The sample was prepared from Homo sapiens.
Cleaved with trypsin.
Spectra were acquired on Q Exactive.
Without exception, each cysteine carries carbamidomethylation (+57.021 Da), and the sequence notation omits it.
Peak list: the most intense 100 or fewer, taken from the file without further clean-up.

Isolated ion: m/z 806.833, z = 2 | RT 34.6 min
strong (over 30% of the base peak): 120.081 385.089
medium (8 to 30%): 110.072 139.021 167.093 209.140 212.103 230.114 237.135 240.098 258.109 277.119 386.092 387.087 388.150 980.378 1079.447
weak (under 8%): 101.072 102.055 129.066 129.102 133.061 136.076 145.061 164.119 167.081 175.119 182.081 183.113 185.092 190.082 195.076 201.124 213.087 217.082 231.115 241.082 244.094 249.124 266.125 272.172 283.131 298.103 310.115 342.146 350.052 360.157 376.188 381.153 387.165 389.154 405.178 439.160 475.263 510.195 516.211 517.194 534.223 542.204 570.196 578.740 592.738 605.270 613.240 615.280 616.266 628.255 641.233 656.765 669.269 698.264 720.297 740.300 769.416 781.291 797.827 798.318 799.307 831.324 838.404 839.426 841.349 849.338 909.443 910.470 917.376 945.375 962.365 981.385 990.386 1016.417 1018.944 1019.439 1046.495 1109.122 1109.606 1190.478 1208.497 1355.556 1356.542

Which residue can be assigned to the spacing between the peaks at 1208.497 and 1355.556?
Observed 147.059, residue mass 147.068, matched to phenylalanine (F).

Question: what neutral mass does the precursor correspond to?
Result 1611.651 Da; calc: (m/z − 1.00728) × 2.

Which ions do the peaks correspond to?
y6 605.270 | y7 +D 720.297 | y8 +E 849.338 | y9 +M 980.378 | y10 +V 1079.447 | y11 +E 1208.497 | y12 +F 1355.556 | b2 +QE 258.109 | b3 +F 405.178 | b4 +E 534.223 | y8-H2O 831.324 | y9-H2O 962.365 | y11-H2O 1190.478 | b2-H2O 240.098 | b2-NH3 241.082 | b3-H2O 387.165 | b3-NH3 388.150 | b4-H2O 516.211 | b4-NH3 517.194 | b5-H2O 615.280 | b5-NH3 616.266 | b8-H2O 990.386 | b11-H2O++ 628.255 | a1 101.072 | a2 230.114 | prec-H2O++ 797.827 | prec-NH3++ 798.318 | HAG internal 266.125 | EVM-H2O internal 342.146 | EVM internal 360.157 | FEV internal 376.188 | DHAG internal 381.153 | imm(E) 102.055 | imm(H) 110.072 | imm(F) 120.081 | imm(Y) 136.076 | a2 13C 231.115 | b3-NH3 13C 389.154 | y9 13C 981.385

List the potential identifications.
QEFEVMEDHAGTYG
How sure: 0.99